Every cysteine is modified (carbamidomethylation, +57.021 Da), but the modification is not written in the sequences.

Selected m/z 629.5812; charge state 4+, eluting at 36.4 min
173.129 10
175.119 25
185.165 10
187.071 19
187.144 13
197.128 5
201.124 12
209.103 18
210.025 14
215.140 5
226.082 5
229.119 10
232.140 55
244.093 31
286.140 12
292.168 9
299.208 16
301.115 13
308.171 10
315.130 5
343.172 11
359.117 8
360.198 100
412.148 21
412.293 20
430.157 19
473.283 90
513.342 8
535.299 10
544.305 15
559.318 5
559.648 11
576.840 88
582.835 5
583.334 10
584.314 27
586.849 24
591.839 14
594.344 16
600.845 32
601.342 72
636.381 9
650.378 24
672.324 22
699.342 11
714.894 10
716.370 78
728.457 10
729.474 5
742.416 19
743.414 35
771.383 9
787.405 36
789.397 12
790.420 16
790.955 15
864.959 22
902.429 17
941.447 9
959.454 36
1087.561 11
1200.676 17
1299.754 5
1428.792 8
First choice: KAVITKDETTIVEGAGDADQIQGR
Confidence in the match: almost certain, 99%
Not ruled out: n/a
Mods: none
Molecular formula: C105H179N31O40
Share of listed intensity explained: 71%
Backbone bonds with an ion: 17 of 23
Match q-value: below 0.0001
Protein match: Chaperonin GroEL (groEL, A0A9R0UDX7)
Measured neutral mass: 2514.296 Da
Fragment ions:
173.129 10 none
175.119 25 y1
185.165 10 none
187.071 19 internal EG
187.144 13 internal IT-CO
197.128 5 internal IT-H2O
201.124 12 internal VE-CO
209.103 18 none
210.025 14 none
215.140 5 internal IT
226.082 5 none
229.119 10 internal VE
232.140 55 y2
244.093 31 internal DQ
286.140 12 internal VEG
292.168 9 none
299.208 16 b3
301.115 13 internal GAGD
308.171 10 none
315.130 5 internal ADQ
343.172 11 y3-NH3
359.117 8 internal GDAD
360.198 100 y3
412.148 21 none
412.293 20 b4
430.157 19 internal DADQ
473.283 90 y4
513.342 8 b5
535.299 10 b10-H2O(2+)
544.305 15 b10(2+)
559.318 5 none
559.648 11 none
576.840 88 none
582.835 5 none
583.334 10 none
584.314 27 y5-NH3
586.849 24 none
591.839 14 b11-H2O(2+)
594.344 16 none
600.845 32 b11(2+)
601.342 72 y5
636.381 9 none
650.378 24 b12(2+)
672.324 22 none
699.342 11 y6-NH3
714.894 10 b13(2+)
716.370 78 y6
728.457 10 none
729.474 5 none
742.416 19 none
743.414 35 b14(2+)
771.383 9 none
787.405 36 y7
789.397 12 none
790.420 16 none
790.955 15 none
864.959 22 b17(2+)
902.429 17 y8
941.447 9 y9-H2O
959.454 36 y9
1087.561 11 none
1200.676 17 b11
1299.754 5 b12
1428.792 8 b13

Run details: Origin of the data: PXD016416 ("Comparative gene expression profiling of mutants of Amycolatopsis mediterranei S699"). Sample: Amycolatopsis mediterranei S699. Protease for the digest: trypsin. Note that the instrument was Q Exactive.